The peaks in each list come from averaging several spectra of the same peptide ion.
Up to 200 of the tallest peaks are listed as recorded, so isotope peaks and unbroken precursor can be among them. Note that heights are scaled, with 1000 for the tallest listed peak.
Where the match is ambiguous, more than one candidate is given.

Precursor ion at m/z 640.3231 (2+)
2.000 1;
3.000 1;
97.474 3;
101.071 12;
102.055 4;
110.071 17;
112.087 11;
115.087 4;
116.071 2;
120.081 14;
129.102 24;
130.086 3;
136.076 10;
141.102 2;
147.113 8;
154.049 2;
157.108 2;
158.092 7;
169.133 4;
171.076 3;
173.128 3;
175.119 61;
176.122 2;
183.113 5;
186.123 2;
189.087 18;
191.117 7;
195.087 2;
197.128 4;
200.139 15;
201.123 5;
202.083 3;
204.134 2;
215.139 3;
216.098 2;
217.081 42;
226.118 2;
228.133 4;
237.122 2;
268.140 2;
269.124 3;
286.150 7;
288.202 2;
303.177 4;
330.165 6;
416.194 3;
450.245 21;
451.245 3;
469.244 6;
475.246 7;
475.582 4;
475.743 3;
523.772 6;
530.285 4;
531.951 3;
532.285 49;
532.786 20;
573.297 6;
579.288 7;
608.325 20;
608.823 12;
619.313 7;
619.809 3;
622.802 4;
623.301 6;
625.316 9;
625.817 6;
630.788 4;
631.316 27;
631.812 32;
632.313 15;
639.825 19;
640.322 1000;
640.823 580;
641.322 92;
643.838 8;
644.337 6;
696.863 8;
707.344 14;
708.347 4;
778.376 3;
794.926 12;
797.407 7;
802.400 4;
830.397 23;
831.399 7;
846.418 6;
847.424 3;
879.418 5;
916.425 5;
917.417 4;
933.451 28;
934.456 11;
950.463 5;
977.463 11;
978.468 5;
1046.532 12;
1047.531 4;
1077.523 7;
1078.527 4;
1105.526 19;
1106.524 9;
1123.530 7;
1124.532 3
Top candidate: SEISRQEFQR
Confidence: confident, 99%
Modifications: none
Chemical formula: C53H86N18O19
Monoisotopic mass: 1278.6317 Da
Share of listed intensity explained: 87%
Cleavages seen: 7 of 9
Source protein: Xaa-Pro aminopeptidase (pepP, P15034)
Location: 2-11
Taxon: Escherichia coli
Annotation: y1 (175.119); y2 (303.177); y3 (450.245); y4 (579.288); y5 (707.344); y8²⁺ (532.285); b2 (217.081); b3 (330.165); b5 (573.297); b7 (830.397); b8 (977.463); b9 (1105.526); y1-H2O (157.108); y1-NH3 (158.092); y2-NH3 (286.150); y6-NH3 (846.418); y7-NH3 (933.451); y8-NH3 (1046.532); y8-NH3²⁺ (523.772); a2 (189.087); a7 (802.400); a9 (1077.523); precursor-H2O²⁺ (631.316); precursor-NH3²⁺ (631.812); precursor²⁺ (640.322); internal IS-CO (173.128); internal IS-H2O (183.113); internal IS (201.123); imm. Q (101.071); imm. E (102.055); imm. R-NH3 (112.087); imm. F (120.081); y1 isotope (176.122); y3 isotope (451.245); y8²⁺ isotope (532.786); precursor-NH3²⁺ isotope (632.313); precursor²⁺ isotope (640.823); precursor²⁺ 2nd isotope (641.322); y5 isotope (708.347); b7 isotope (831.399); y6-NH3 isotope (847.424); y7-NH3 isotope (934.456); b8 isotope (978.468); y8-NH3 isotope (1047.531); a9 isotope (1078.527); b9 isotope (1106.524)

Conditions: The sample is from Escherichia coli. Peptides were fragmented with HCD.